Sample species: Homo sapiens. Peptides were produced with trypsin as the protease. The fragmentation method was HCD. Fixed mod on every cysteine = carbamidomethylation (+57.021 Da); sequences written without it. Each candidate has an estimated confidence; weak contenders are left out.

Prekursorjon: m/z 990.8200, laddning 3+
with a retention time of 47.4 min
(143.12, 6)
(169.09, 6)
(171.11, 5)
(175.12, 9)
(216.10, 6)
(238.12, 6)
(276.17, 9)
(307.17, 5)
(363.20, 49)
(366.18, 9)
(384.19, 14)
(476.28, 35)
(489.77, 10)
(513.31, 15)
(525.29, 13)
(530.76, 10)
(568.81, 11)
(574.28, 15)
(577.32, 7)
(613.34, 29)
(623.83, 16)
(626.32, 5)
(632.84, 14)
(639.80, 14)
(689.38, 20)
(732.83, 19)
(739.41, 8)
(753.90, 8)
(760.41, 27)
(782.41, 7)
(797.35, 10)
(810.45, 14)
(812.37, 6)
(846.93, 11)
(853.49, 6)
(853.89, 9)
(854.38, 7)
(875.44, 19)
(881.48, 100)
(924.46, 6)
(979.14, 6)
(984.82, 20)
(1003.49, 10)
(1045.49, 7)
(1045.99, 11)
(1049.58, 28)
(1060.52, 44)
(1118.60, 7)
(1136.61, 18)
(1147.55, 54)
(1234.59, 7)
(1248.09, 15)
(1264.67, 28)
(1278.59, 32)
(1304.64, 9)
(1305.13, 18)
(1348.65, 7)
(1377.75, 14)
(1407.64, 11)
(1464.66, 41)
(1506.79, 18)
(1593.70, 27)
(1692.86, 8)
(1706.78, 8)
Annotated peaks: {"y1": 175.12, "y2": 276.17, "y3": 363.20, "y4": 476.28, "y5": 613.34, "y5++": 307.17, "y6": 760.41, "y7": 875.44, "y8": 1003.49, "y9": 1060.52, "y9++": 530.76, "y10": 1147.55, "y10++": 574.28, "y11": 1278.59, "y11++": 639.80, "y12": 1407.64, "y13": 1464.66, "y13++": 732.83, "y14": 1593.70, "y14++": 797.35, "y15": 1706.78, "y15++": 853.89, "y19++": 1045.49, "b2": 171.11, "b5": 513.31, "b7": 739.41, "b8": 810.45, "b9": 881.48, "b10++": 489.77, "b11": 1049.58, "b11++": 525.29, "b12": 1136.61, "b12++": 568.81, "b13": 1264.67, "b13++": 632.84, "b14": 1377.75, "b14++": 689.38, "b15": 1506.79, "b15++": 753.90, "b16++": 782.41, "b17": 1692.86, "b17++": 846.93, "b24++": 1248.09, "b25++": 1304.64, "y25-NH3++": 1348.65, "b12-H2O": 1118.60, "b13-H2O++": 623.83, "a2": 143.12, "a9": 853.49, "p-H2O+++": 984.82, "SQ internal": 216.10, "PASQ internal": 384.19, "PASQLE internal": 626.32, "y19++ isotope": 1045.99, "b25++ isotope": 1305.13}
Ranked matches:
#1 AVSVRPEAAPASQLEGEMSGQDFHLSTR (prob. 99%)
Modified residues: none | Molecular formula: C125H200N38O44S | Mass error: +2.7 ppm | Explained intensity: 94% | Protein's organism: Homo sapiens | Precursor neutral mass: 2969.438 Da